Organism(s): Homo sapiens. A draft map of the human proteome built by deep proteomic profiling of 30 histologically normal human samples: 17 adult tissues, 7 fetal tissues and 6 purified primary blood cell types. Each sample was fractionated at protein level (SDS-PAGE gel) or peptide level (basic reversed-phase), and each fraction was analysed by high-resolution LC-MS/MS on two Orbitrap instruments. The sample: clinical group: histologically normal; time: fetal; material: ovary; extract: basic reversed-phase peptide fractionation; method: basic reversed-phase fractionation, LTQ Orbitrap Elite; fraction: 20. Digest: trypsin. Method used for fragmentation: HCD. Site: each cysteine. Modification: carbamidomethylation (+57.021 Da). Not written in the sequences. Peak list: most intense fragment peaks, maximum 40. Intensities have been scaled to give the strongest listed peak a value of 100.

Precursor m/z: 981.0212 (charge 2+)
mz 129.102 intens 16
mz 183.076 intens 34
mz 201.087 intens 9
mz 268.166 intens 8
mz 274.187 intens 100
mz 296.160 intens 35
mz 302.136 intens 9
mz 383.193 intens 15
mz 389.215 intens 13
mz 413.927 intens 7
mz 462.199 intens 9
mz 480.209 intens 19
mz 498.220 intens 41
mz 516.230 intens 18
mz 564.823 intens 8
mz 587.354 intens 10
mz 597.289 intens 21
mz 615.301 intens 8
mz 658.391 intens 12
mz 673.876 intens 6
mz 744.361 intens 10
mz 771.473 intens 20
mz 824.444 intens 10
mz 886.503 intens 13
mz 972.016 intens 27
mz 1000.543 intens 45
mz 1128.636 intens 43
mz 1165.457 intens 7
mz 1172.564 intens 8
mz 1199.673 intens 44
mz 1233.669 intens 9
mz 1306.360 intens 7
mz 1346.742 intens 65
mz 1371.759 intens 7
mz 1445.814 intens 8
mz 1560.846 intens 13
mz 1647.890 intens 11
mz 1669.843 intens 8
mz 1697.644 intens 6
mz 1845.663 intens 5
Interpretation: [+42.0106]-TGISDVFAKNDLAVVDVR (confidence 0.99)
Precursor mass error: +0.7 ppm
Cleavages seen: 14 of 17
Neutral mass: 1960.028 Da
Annotation:
b2-H2O	183.076
b2	201.087
y2	274.187
b3-H2O	296.160
int(SDV)	302.136
b4-H2O	383.193
y3	389.215
b5-H2O	498.220
b5	516.230
y10^2+	564.823
y5	587.354
b6-H2O	597.289
b6	615.301
y6	658.391
y12^2+	673.876
b7-H2O	744.361
y7	771.473
y15^2+	824.444
y8	886.503
precursor-H2O^2+	972.016
y9	1000.543
y10	1128.636
b11-H2O	1172.564
y11	1199.673
y12	1346.742
y13	1445.814
y14	1560.846
y15	1647.890
b16-H2O	1669.843